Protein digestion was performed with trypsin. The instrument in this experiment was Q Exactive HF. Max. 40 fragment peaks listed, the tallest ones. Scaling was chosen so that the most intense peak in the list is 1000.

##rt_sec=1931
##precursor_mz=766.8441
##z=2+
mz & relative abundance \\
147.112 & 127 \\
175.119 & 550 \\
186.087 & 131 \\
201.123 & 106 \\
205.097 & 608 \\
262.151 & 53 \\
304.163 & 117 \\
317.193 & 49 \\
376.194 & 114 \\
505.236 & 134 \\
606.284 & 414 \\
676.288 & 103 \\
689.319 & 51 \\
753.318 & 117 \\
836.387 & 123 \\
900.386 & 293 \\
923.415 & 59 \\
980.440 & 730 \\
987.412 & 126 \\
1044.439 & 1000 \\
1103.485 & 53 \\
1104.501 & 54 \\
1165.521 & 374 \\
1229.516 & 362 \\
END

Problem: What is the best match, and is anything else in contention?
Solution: FGVGQGSFM(+15.99)TENSR
Posterior probability: 99%

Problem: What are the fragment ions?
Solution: 175.119 [y1], 186.087 [GQ internal], 205.097 [b2], 262.151 [y2], 304.163 [b3], 376.194 [y3], 505.236 [y4], 606.284 [y5], 689.319 [y6-64], 753.318 [y6], 836.387 [y7-64], 900.386 [y7], 923.415 [y8-64], 980.440 [y9-64], 987.412 [y8], 1044.439 [y9], 1165.521 [y11-64], 1229.516 [y11]